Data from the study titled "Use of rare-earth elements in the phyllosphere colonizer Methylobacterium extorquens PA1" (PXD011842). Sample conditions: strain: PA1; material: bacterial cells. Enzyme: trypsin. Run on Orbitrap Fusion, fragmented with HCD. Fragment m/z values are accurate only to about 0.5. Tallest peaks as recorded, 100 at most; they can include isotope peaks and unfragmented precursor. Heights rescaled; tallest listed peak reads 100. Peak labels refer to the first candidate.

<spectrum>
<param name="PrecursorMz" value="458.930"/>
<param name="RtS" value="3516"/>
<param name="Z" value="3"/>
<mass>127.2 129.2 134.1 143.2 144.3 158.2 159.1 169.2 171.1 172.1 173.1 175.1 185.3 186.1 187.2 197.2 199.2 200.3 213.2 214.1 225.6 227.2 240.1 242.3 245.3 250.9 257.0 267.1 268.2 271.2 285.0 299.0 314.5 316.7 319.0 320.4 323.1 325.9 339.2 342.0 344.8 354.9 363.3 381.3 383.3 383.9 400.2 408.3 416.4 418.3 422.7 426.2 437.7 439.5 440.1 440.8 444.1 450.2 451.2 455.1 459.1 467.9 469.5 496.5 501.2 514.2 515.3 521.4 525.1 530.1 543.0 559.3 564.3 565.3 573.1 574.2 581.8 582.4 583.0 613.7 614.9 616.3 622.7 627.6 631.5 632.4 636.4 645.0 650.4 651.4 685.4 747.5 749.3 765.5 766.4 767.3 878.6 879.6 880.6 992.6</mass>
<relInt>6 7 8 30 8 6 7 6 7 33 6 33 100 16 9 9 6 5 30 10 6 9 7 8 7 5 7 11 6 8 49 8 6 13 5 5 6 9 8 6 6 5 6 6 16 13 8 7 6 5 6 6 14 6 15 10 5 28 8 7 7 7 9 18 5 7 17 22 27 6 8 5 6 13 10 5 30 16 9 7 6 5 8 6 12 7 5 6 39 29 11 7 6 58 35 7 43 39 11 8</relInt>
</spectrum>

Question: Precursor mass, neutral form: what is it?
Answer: It comes to 1373.768 Da, via (m/z − 1.00728) × 3.

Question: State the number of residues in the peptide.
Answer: Peptide length = 12 residues.

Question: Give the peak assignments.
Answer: 185.3: a2; 765.5: y6; 878.6: y7; 650.4: y5; 766.4: y6 isotope; 175.1: y1; 581.8: y10 2+; 213.2: b2; 450.2: y3; 525.1: y9 2+; 521.4: y4; 496.5: y8 2+; 383.3: y6 2+; 440.1: y7 2+; 631.5: y11 2+; 451.2: y3 isotope

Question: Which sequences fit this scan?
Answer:
1. IVNGLLDEAFKR | very high

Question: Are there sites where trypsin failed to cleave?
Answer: The missed-cleavage count is 1, with no cut after K11.

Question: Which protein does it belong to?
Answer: BolA-like protein (TK0001_2501, A0A2N9AP73), residues 66 to 77 (shared; other genes: 1).

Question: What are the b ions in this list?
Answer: b2.